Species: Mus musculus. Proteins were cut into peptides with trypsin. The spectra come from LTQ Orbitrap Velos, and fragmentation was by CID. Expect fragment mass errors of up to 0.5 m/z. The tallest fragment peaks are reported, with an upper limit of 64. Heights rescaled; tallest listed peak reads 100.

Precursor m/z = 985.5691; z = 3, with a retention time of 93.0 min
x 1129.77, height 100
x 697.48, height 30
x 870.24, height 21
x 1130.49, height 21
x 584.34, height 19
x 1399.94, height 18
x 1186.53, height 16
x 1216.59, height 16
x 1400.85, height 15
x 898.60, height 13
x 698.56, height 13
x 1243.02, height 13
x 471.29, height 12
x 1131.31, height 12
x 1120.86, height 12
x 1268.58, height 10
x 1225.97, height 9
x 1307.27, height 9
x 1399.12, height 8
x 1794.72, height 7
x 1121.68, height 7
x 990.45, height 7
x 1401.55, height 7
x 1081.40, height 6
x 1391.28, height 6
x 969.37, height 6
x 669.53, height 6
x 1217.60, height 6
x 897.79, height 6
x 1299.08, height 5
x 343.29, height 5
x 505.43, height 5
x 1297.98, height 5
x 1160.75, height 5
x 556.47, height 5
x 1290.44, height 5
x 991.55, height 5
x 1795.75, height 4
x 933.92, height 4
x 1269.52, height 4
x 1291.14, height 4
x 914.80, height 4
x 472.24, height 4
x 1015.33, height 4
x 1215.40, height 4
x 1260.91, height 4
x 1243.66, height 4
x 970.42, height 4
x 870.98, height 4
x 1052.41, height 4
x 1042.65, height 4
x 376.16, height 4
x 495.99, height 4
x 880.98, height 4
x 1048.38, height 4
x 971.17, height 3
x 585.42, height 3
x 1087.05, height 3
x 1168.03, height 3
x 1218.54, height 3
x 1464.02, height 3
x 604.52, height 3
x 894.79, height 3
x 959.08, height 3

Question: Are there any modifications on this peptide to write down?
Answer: Yes. Mods: a TMT 6/10/11-plex tag on the N-terminus and a TMT 6/10/11-plex tag on K23.

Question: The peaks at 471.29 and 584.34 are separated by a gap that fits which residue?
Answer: Measured gap 113.05 versus residue mass 113.08: a match to leucine or isoleucine (L/I).

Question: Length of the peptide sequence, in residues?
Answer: 23 residues long.

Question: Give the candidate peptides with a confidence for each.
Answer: (+229.16)-LQLLPPIRPPPASEPEPGTMVEK(+229.16)
ID confidence: 0.99

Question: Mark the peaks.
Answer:
- y_1 +K(+229.16), 376.16
- y_7, 990.45
- y_9 +PE, 1216.59
- y_15, 1794.72
- y_19^2, 1129.77
- y_20^2 +L, 1186.53
- y_21^2 +L, 1243.02
- b_1 +(+229.16)-L, 343.29
- b_2 +Q, 471.29
- b_3 +L, 584.34
- b_4 +L, 697.48
- b_8, 1160.75
- b_14^2, 870.24
- b_21^2, 1225.97
- y_19-H2O^2 or y_19-NH3^2, 1120.86
- b_2 isotope, 472.24
- b_3 isotope, 585.42
- b_4 isotope, 698.56
- y_7 isotope, 991.55
- y_9 isotope, 1217.60
- y_15 isotope, 1795.75

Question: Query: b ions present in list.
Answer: b1, b2, b3, b4, b8, b14 and b21.

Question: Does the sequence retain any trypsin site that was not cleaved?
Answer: Missed sites: 0.

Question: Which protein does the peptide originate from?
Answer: Protein Aster-A (Gramd1a, Q8VEF1), residues 23 to 45.

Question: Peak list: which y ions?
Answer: y1, y7, y9, y15, y19, y20 and y21.